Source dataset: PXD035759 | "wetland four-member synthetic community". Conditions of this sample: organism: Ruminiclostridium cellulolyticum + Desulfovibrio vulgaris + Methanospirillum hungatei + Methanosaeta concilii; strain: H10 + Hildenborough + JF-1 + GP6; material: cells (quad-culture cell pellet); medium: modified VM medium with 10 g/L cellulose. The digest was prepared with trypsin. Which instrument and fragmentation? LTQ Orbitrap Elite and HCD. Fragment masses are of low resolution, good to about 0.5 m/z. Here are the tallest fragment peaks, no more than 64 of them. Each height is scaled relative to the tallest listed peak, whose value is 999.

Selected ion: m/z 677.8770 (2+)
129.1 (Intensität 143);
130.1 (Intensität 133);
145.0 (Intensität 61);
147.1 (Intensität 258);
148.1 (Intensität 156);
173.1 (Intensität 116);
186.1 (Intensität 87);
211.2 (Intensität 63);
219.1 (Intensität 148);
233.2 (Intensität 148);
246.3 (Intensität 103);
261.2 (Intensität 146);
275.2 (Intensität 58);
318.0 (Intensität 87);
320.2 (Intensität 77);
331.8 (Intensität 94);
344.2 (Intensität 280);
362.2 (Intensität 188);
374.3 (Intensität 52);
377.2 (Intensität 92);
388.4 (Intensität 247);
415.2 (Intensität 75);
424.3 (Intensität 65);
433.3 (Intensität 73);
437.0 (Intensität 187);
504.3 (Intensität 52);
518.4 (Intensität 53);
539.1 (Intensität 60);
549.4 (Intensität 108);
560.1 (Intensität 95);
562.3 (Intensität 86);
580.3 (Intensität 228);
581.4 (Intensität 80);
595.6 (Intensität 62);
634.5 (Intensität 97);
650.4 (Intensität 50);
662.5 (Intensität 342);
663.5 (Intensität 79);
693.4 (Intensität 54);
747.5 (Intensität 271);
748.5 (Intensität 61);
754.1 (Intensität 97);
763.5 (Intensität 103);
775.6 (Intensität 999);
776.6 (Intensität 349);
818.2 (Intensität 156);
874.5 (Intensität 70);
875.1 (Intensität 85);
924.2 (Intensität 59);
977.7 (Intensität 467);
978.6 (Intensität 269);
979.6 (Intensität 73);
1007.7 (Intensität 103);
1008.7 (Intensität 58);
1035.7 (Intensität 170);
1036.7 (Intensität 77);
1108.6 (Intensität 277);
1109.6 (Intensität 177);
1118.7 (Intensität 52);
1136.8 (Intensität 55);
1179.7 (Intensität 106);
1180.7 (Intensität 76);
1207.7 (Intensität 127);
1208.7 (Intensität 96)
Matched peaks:
148.1,y1 +E
219.1,y2 +A
320.2,y3 +T
580.3,y5 +PY
693.4,y6 +L
549.4,b5
662.5,b6 +L
331.8,b6^2+
775.6,b7 +L
388.4,b7^2+
437.0,b8^2+ +P
1035.7,b9 +Y
518.4,b9^2+
1136.8,b10 +T
1207.7,b11 +A
562.3,y5-18
211.2,b2-17
1118.7,b10-18
634.5,a6
747.5,a7
1007.7,a9
1179.7,a11
581.4,y5 M+1
663.5,b6 M+1
776.6,b7 M+1
1036.7,b9 M+1
1208.7,b11 M+1
Assignment: ARHIALLPYTAE (0.99)
Mods: none; Molecular formula: C62H99N17O17; Monoisotopic mass: 1353.7405 Da; Matched intensity: 50%; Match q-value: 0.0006; Source protein: Small ribosomal subunit protein bS18 (rpsR, B8I3W8); Species: Ruminiclostridium cellulolyticum; Precursor neutral mass: 1353.739 Da; Residues whose order the peaks leave open: A1-A5